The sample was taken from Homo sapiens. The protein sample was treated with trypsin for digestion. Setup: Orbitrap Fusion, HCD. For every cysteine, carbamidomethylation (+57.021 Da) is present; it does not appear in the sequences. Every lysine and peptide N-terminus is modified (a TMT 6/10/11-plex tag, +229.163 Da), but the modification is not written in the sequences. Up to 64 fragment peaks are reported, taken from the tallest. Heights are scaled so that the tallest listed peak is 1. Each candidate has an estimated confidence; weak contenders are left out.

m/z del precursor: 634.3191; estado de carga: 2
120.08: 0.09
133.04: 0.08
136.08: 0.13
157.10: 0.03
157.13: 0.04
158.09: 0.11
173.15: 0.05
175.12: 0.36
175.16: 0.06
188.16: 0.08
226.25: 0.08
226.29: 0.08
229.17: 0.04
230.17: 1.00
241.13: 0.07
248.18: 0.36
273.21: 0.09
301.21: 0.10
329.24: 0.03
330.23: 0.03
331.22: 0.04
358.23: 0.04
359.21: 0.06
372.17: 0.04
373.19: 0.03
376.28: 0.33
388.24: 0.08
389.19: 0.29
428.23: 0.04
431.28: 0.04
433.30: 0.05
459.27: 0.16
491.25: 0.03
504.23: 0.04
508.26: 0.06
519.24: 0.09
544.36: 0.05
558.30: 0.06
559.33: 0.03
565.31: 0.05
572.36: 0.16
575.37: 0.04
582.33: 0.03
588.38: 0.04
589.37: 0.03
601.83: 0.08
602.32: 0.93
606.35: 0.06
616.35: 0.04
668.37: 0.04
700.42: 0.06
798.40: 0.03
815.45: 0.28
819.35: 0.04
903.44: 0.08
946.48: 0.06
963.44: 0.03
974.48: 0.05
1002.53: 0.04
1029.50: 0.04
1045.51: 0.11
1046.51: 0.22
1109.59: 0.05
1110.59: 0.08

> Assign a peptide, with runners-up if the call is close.
- ASALQDMM[+15.9949]R	0.90
- ASALQDM[+15.9949]MR	0.10
Localization is not certain.

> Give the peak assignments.
175.12 (y1), 301.21 (b1), 388.24 (b2), 459.27 (b3), 572.36 (b4), 700.42 (b5), 815.45 (b6), 946.48 (b7), 158.09 (y1-NH3), 389.19 (y3-CH4SO), 504.23 (y4-CH4SO), 273.21 (a1), 431.28 (a3), 544.36 (a4), 602.32 (parent-CH4SO^2), 230.17 (intact tag)

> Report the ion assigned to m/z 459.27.
The annotation at m/z 459.27 is b3, which stands for the first 3 residues (ASA), charge 1+.

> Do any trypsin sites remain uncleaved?
No.